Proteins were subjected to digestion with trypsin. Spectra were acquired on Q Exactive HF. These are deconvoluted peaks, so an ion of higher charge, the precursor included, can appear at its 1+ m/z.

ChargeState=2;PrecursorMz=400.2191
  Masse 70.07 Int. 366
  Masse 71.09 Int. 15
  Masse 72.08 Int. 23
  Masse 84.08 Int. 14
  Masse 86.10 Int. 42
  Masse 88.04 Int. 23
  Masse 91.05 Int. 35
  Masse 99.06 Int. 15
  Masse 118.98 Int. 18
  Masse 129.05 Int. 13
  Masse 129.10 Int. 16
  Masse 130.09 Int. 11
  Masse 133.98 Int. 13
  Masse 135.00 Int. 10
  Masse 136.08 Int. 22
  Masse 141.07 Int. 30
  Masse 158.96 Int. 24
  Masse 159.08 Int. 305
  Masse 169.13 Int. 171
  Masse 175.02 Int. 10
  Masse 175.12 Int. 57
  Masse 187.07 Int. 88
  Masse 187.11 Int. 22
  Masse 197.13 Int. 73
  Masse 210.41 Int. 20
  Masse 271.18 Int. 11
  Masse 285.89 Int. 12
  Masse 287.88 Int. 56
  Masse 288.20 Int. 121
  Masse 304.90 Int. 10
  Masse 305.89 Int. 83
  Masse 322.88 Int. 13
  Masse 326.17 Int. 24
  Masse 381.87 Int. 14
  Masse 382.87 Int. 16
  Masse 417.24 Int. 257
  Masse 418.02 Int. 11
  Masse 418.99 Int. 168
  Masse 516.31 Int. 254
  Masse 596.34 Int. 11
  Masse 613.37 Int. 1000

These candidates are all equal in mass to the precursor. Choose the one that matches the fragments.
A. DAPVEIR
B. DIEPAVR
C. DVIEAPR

A: DAPVEIR. b and y ions matched to peaks: 6 for A, 1 for B and 1 for C.

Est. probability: 99%
Fragment annotation: 70.07 imm P, 72.08 imm V, 86.10 imm L/I, 88.04 a1, 159.08 a2, 169.13 int(PV-CO), 175.12 y1, 187.07 b2, 197.13 int(PV), 271.18 y2-NH3, 288.20 y2, 326.17 int(PVE), 417.24 y3, 516.31 y4, 596.34 y5-NH3, 613.37 y5